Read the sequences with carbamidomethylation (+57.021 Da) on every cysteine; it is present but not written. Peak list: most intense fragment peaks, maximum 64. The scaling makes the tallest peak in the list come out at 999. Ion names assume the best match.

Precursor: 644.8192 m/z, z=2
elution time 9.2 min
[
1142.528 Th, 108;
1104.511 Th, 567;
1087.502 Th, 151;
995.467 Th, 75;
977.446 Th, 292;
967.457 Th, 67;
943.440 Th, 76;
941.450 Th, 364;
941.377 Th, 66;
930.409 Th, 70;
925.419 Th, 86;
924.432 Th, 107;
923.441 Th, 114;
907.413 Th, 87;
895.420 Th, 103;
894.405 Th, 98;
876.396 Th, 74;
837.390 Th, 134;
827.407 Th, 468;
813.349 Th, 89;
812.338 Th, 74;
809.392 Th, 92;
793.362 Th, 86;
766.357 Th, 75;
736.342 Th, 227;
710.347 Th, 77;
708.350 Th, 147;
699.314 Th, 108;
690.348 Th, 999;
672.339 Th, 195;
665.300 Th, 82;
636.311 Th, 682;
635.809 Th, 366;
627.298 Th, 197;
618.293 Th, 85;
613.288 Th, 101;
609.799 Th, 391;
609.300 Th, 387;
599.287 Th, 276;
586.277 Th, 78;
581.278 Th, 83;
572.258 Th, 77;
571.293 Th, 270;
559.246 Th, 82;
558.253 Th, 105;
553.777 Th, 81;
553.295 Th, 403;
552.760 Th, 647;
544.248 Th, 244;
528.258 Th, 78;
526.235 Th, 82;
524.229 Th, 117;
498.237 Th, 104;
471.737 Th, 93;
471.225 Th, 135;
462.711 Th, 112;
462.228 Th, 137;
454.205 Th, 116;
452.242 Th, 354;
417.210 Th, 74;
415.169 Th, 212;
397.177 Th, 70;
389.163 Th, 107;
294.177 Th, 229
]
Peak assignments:
294.18 → y2 +FK
452.24 → y4 +GT
553.30 → y5 +T
690.35 → y6 +H
827.41 → y7 +H
941.45 → y8 +N
471.23 → y8 2+
1104.51 → y9 +Y
552.76 → y9 2+
609.30 → y10 2+ +L
462.23 → b4
599.29 → b5 +H
736.34 → b6 +H
837.39 → b7 +T
894.41 → b8 +G
995.47 → b9 +T
498.24 → b9 2+
1142.53 → b10 +F
672.34 → y6-H2O
809.39 → y7-H2O
923.44 → y8-H2O
924.43 → y8-NH3
462.71 → y8-NH3 2+
1087.50 → y9-NH3
544.25 → y9-NH3 2+
581.28 → b5-H2O
876.40 → b8-H2O
977.45 → b9-H2O
571.29 → a5
708.35 → a6
967.46 → a9
635.81 → prec-H2O 2+
636.31 → prec-NH3 2+
389.16 → NHH internal
397.18 → HTGT internal
415.17 → YNH internal
609.80 → y10 2+ isotope
Interpretation: ALYNHHTGTFK, 0.99
Calculated mass: 1287.6360 Da; Precursor mass error: -9.4 ppm; Explained intensity: 80%; Bond coverage: 10 of 10; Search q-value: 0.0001; Order not fixed by the main ion series: none

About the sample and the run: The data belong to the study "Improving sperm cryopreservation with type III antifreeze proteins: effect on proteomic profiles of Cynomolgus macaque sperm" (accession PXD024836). Experimental condition: organism: Macaca fascicularis; material: sperm. The peptides come from proteins digested with trypsin. Instrument used: timsTOF Pro.